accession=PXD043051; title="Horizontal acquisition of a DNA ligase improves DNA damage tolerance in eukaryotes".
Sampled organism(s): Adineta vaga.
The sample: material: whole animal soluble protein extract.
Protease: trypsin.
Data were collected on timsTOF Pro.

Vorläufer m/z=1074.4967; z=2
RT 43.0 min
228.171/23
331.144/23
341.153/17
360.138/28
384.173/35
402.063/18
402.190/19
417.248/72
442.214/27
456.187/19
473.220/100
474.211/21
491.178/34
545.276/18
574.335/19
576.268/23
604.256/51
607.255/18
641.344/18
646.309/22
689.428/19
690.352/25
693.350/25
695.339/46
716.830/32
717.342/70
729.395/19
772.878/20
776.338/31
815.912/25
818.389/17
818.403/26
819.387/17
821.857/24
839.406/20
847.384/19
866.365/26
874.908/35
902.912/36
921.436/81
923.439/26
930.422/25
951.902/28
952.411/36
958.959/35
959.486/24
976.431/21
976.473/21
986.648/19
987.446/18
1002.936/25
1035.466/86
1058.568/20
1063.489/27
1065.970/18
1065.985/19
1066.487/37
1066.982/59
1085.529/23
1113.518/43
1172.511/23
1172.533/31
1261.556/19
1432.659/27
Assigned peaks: y4 (417.248); y6 (695.339); y8 (921.436); y9 (1035.466); y10 (1172.533); y14++ (772.878); b5 (473.220); b6 (604.256); b7 (717.342); b8 (818.389); b10 (976.473); b11 (1113.518); b16++ (866.365); b18++ (951.902); y2-H2O (228.171); b4-H2O (384.173); a11 (1085.529); precursor-NH3++ (1065.985); internal C[+71.0371]VG (331.144); b8 13C (819.387); b18++ 13C (952.411); precursor-NH3++ 13C (1066.487); precursor-NH3++ 13C2 (1066.982)
Candidate peptides:
- AC[+71.0371]VGAMITASHNPEYDNGVK [60%]
- something else [40%]
Neutral mass: 2146.979 Da